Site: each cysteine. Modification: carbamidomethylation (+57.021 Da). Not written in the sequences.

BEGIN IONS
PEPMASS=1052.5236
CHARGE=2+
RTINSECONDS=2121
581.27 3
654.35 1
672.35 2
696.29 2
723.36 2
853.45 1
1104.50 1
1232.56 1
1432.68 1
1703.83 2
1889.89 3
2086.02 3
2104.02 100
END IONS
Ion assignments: 581.27 = y5 | 696.29 = y6 | 1104.50 = y10 | 1232.56 = y11 | 1432.68 = y13 | 1703.83 = y16 | 1889.89 = y18 | 672.35 = b7 | 654.35 = b7-18 | 2104.02 = precursor
Hits:
1) TLADSALSIQSAHIDGYGER, probability 0.90
Elemental formula: C89H142N26O33
Mass error: +4.5 ppm
Matched intensity: 96%
Cleavages seen: 7 of 19
Protein match: Bifunctional uridylyltransferase/uridylyl-removing enzyme (glnD, B8GWX0)
Residues: 866-885
Species: Caulobacter vibrioides
Order taken from the database: T1-L2, A3-D4, S5-L7, S8-I9, S11-I14, G16-R20

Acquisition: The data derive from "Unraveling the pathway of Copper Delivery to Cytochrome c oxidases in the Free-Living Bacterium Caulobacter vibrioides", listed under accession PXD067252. The material is from Caulobacter vibrioides NA1000. Sample conditions: strain: NA1000; material: whole cells. The proteins underwent trypsin digestion. Mass spectrometer: timsTOF Pro.